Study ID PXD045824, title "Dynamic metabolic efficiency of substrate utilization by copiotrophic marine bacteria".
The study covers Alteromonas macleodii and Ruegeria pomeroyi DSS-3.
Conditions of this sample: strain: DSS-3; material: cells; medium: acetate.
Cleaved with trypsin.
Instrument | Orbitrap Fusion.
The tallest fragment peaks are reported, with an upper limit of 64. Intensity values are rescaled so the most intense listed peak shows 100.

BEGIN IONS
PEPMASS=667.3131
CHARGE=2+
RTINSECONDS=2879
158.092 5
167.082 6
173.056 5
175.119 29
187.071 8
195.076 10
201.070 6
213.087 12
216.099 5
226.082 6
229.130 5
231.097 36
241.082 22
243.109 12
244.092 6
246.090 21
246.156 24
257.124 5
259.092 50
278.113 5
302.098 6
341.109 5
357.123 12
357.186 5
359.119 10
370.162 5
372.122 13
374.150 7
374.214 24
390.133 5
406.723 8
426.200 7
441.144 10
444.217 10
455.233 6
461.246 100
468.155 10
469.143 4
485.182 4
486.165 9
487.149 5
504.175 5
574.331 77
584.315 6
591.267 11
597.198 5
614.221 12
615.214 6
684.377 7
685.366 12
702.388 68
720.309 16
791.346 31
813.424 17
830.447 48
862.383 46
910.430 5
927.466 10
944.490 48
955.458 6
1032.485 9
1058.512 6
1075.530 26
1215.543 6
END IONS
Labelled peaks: 461.246 -> y4; 574.331 -> y5; 702.388 -> y6; 259.092 -> b2; 830.447 -> y7; 944.490 -> y8; 231.097 -> a2; 175.119 -> y1; 1075.530 -> y9; 246.156 -> y2; 374.214 -> y3; 241.082 -> b2-H2O; 246.090 -> internal-MN; 813.424 -> y7-NH3; 372.122 -> b3-H2O; 243.109 -> internal-NQ; 685.366 -> y6-NH3; 614.221 -> b5-H2O; 927.466 -> y8-NH3; 444.217 -> y4-NH3; 486.165 -> b4-H2O; 406.723 -> y7-H2O 2+; 684.377 -> y6-H2O; 374.150 -> internal-MNQ; 1058.512 -> y9-NH3; 615.214 -> b5-NH3; 504.175 -> b4; 357.186 -> y3-NH3; 229.130 -> y2-NH3; 390.133 -> b3; 487.149 -> b4-NH3; 158.092 -> y1-NH3; 216.099 -> internal-SQ; 257.124 -> internal-QQ
Candidates:
1) EEMNQQLSQAR	0.99
Molecular formula: C52H88N18O21S
Explained intensity: 72%
Backbone bonds with an ion: 9 of 10
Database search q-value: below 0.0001
Protein: OmpA domain protein (SPO3631, Q5LMD3)
Location: 541-551
Species: Ruegeria pomeroyi
Measured neutral mass: 1332.612 Da
Residues whose order the peaks leave open: none
Likely interfering peptide: DGEGLAAEC(+57.02)AQGR (2+, m/z 667.29): 173.056 -> b2; 302.098 -> b3; 359.119 -> b4; 591.267 -> y5; 720.309 -> y6; 791.346 -> y7; 862.383 -> y8; 1032.485 -> y10